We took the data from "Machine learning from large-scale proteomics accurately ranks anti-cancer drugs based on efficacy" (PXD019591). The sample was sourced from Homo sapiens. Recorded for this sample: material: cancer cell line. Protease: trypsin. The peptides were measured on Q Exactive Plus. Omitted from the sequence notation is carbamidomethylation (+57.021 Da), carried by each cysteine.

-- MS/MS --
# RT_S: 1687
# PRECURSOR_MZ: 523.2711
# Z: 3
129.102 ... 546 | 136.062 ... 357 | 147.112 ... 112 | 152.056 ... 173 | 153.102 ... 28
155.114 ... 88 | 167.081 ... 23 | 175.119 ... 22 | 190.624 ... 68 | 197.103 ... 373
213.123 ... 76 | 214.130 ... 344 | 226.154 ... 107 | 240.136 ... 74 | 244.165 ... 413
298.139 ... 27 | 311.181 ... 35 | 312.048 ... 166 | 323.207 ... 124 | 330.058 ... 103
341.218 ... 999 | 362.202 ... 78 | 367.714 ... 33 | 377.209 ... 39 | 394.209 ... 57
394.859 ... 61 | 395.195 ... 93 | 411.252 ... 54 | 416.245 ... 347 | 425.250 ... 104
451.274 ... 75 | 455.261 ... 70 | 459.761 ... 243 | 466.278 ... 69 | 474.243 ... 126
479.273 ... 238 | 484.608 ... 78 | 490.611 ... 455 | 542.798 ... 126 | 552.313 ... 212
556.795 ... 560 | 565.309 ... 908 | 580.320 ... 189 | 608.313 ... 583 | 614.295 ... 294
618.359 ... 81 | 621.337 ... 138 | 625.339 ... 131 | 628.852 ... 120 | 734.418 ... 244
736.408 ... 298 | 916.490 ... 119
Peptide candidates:
  GRPPAEKLS(ph)PNPPK | 99%
PTMs: phosphorylation on S9; Molecular formula: C66H111N20O22P; Monoisotopic mass: 1566.7919 Da; From protein: SWI/SNF-related matrix-associated actin-dependent regulator of chromatin subfamily A member 2 (SMARCA2, P51531)
Fragment annotation:
y1-H2O 129.102
y1 147.112
b2-NH3 197.103
b2 214.130
y2-H2O 226.154
y2 244.165
int. PAE 298.139
b3 311.181
y3-H2O 323.207
y3 341.218
y7-H3PO4++ 367.714
b8-H2O++ 416.245
b8++ 425.250
a5 451.274
y4 455.261
b9-H3PO4++ 459.761
b5 479.273
parent-H3PO4+++ 490.611
y5 552.313
b11-H3PO4++ 565.309
y11-H3PO4++ 580.320
b6 608.313
b11++ 614.295
y6-H3PO4 621.337
y12-H3PO4++ 628.852
y7-H3PO4 734.418
b7 736.408